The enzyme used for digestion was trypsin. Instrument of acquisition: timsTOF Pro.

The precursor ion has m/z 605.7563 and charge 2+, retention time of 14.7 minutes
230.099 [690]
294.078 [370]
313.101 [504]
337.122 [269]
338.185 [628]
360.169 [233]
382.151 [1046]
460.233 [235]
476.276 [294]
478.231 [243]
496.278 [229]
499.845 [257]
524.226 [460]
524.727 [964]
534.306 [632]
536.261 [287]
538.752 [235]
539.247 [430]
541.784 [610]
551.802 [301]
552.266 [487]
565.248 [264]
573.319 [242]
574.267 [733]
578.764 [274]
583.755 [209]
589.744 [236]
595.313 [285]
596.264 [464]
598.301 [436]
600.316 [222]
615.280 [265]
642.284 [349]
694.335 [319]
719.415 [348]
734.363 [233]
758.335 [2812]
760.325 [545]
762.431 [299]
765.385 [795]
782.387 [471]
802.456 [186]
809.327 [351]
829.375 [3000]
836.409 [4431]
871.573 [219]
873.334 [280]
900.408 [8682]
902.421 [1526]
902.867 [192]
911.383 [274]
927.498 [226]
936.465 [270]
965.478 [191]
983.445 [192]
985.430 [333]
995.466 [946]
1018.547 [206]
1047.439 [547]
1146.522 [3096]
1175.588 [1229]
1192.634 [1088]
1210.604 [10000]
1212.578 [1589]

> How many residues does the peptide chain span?
9 amino acid residues.

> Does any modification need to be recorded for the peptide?
Yes. What should be reported: oxidation on M2, carbamidomethylation on C5 and oxidation on M7.

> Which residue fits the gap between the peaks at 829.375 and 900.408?
The gap comes to 71.033. The residue that fits is alanine (A), residue mass 71.037.

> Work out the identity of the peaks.
338.19 y2
524.23 y8^2
534.31 y4-64
598.30 y4
694.34 y5-64
758.34 y5
829.38 y6
836.41 y7-64
873.33 b7
900.41 y7
983.45 y8-64
1047.44 y8

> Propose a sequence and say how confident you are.
* YM[Oxidation]AAC[Carbamidomethyl]LM[Oxidation]YR - confident, 99%

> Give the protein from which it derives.
Tubulin alpha chain (AM588_10004320, A0A0W8DC56), residues 312 to 320 (shared; other genes: 7).